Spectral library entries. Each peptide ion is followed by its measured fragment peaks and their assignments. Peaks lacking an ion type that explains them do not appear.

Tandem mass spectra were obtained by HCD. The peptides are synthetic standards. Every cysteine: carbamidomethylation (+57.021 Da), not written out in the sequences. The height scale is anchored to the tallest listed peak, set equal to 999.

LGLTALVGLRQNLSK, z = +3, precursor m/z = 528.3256
129.102 16 y1-H2O
143.118 36 a2
147.113 23 y1
171.113 107 b2
173.093 11 internal TA
187.144 18 internal LT-CO
215.139 26 internal LT
234.145 40 y2
254.149 11 internal GLT-H2O
272.160 18 internal GLT
284.197 46 b3
286.176 20 internal LTA
343.198 19 internal GLTA
367.233 17 b4-H2O
385.244 27 b4
456.283 18 b5
458.272 35 y8^2
471.625 21 y13^3
471.958 24 y13^3 isotope
507.806 68 y9^2
522.322 84 precursor-H2O^3
564.348 145 y10^2
599.867 408 y11^2
641.384 26 y12-H2O^2
650.390 861 y12^2
697.928 29 y13-H2O^2
706.933 351 y13^2
726.439 116 y14-H2O^2
735.443 999 y14^2
745.438 11 y6
898.514 12 y8-NH3
915.536 56 y8
1014.606 25 y9
Conf.: 99%

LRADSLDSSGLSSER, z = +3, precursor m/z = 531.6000
147.076 32 internal SS-CO
157.061 44 internal SS-H2O
173.128 33 internal SL-CO
175.071 52 internal SS
175.119 128 y1
201.123 35 internal SL
203.066 35 internal DS
253.166 36 b2-NH3
304.161 35 y2
359.180 31 y7-H2O^2
386.203 77 b7^2
391.193 204 y3
429.719 34 b8^2
456.257 115 b4
460.212 35 y4-H2O
461.195 31 y4-NH3
478.225 999 y4
492.741 33 b10-H2O^2
525.278 64 b5-H2O
543.288 370 b5
591.310 240 y5
628.378 78 a6
630.320 40 y6-H2O
648.331 621 y6
656.372 233 b6
735.363 210 y7
771.400 387 b7
822.396 135 y8
840.421 103 b8-H2O
858.432 78 b8
937.423 65 y9
984.475 62 b10-H2O
1002.485 207 b10
Conf.: 99%

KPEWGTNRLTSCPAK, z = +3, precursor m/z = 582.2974
129.102 523 y1-H2O
130.086 144 y1-NH3
133.043 83 Imm-C(cam)
147.113 232 y1
199.107 71 internal PE-CO
226.155 96 b2
227.102 112 internal PE
315.204 195 y3
337.188 49 b3-H2O
539.599 165 y14^3
576.296 116 precursor-H2O^3
576.624 388 precursor-NH3^3
602.809 136 y11^2
635.832 77 b11^2
695.848 346 y12^2
706.843 64 b12-H2O^2
707.337 90 b12-NH3^2
715.848 209 b12^2
751.358 68 y13-H2O^2
760.370 282 y13^2
799.892 118 b14^2
800.389 141 y14-NH3^2
808.896 999 y14^2
Conf.: 99%

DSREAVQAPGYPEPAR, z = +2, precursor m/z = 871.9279
175.119 67 y1
326.181 51 y3-NH3
343.208 138 y3
552.277 27 y5-NH3
569.300 28 y5
786.377 22 b7
814.413 999 y15^2
840.390 33 b8-NH3
857.409 62 b8
862.915 119 precursor-H2O^2
863.414 213 precursor-NH3^2
886.442 92 y8
957.479 53 y9
1011.485 22 b10
1085.538 44 y10
1146.560 25 a11
1174.550 40 b11
1255.637 36 y12
1384.681 29 y13
1400.640 123 b13
Conf.: 99%

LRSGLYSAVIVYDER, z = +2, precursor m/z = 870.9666
136.076 106 Imm-Y
158.091 47 y1-NH3
175.119 355 y1
253.165 143 b2-NH3
258.143 56 internal SGL
287.134 60 y2-NH3
304.161 999 y2
794.410 53 y6
861.968 51 precursor-H2O^2
947.527 108 b9
1051.540 77 y9
1060.626 77 b10
1159.681 60 b11
1437.777 292 b13
1471.749 86 y13
Conf.: 99%